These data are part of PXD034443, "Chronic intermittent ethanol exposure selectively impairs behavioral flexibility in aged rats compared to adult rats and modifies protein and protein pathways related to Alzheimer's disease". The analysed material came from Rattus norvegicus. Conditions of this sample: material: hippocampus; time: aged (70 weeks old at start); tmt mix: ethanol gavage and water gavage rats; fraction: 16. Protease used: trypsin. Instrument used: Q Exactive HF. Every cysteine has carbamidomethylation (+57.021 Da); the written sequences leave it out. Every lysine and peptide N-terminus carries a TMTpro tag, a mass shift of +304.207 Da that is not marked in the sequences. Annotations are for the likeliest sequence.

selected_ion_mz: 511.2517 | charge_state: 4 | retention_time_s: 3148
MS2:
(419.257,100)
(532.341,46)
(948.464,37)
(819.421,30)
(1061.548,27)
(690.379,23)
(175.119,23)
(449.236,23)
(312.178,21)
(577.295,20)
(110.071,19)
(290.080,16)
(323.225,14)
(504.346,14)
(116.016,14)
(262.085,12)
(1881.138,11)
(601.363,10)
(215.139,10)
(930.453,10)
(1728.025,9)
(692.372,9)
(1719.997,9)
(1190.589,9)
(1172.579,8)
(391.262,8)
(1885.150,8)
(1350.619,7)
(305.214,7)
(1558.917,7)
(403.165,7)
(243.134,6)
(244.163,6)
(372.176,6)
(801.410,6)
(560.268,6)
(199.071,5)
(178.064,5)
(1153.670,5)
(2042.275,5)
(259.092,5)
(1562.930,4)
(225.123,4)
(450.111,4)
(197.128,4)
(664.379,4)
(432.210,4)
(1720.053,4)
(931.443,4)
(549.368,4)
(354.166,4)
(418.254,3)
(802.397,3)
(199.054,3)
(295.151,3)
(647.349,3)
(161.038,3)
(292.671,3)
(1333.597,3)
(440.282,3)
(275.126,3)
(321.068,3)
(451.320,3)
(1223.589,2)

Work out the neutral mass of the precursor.
The expression (m/z − 1.00728) × 4 evaluates to 2040.978 Da.

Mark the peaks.
- y1 +R, 175.119
- y2 +H, 312.178
- y3 +H, 449.236
- y3^2, 225.123
- y4 +Q, 577.295
- y5 +L, 690.379
- y6 +E, 819.421
- y7 +E, 948.464
- y8 +L, 1061.548
- y9 +E, 1190.589
- y10 +C, 1350.619
- b1 +N, 419.257
- b2 +L, 532.341
- b3 +C, 692.372
- y2-NH3, 295.151
- y3-NH3, 432.210
- y4-NH3, 560.268
- y6-H2O, 801.410
- y6-NH3, 802.397
- y7-H2O, 930.453
- y7-NH3, 931.443
- y9-H2O, 1172.579
- y10-NH3, 1333.597
- a1, 391.262
- a2, 504.346
- a3, 664.379
- EL-CO internal, 215.139
- EL internal, 243.134
- EE internal, 259.092
- CE-CO internal, 262.085
- HH internal, 275.126
- CE internal, 290.080
- CC internal, 321.068
- ELE-H2O internal, 354.166
- ELE internal, 372.176
- CEL internal, 403.165
- CCE internal, 450.111
- Imm-H, 110.071
- cleaved tag, 305.214

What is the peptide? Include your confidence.
NLCCELEELQHHR
Reliability: secure

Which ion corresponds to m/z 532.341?
The signal at m/z 532.341 is annotated b2: the first 2 residues (NL), charge 1+.